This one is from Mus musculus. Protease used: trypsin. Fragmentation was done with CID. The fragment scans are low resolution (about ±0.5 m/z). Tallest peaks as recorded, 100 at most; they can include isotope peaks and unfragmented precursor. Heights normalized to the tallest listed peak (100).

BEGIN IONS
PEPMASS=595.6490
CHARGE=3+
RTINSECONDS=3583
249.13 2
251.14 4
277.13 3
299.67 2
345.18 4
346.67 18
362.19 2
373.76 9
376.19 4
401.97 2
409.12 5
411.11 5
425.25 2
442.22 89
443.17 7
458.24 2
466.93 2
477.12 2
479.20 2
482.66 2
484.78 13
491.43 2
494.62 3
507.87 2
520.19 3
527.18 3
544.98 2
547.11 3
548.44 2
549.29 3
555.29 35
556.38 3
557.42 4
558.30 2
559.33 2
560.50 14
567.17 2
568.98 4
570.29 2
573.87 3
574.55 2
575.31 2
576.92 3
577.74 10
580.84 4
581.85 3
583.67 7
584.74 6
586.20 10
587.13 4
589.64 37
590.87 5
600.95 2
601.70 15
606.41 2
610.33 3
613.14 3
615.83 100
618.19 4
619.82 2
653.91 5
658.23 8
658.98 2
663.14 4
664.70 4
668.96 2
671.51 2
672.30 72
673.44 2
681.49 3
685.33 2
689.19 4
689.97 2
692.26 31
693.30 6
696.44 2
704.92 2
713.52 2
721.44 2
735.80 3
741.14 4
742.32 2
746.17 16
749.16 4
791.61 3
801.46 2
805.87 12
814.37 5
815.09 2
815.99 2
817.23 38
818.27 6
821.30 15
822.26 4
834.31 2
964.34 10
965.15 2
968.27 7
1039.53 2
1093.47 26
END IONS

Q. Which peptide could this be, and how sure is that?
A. [+229.1629]-EVC[+57.0215]AGAFEHLPGLR (0.99)

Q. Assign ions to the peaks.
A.
345.18	y3
346.67	y6^2
373.76	b5^2
411.11	y7^2
442.22	y4
443.17	y4 isotope
484.78	y8^2
520.19	y9^2
555.29	y5
556.38	y5 isotope
589.64	p-H2O^3
615.83	b9^2
618.19	b3
672.30	b10^2
689.19	b4
692.26	y6
693.30	y6 isotope
746.17	b5
805.87	b13^2
817.23	b6
818.27	b6 isotope
821.30	y7
822.26	y7 isotope
964.34	b7
965.15	b7 isotope
968.27	y8
1093.47	b8

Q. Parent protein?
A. Trophoblast glycoprotein (Tpbg, Q9Z0L0), residues 132 to 145.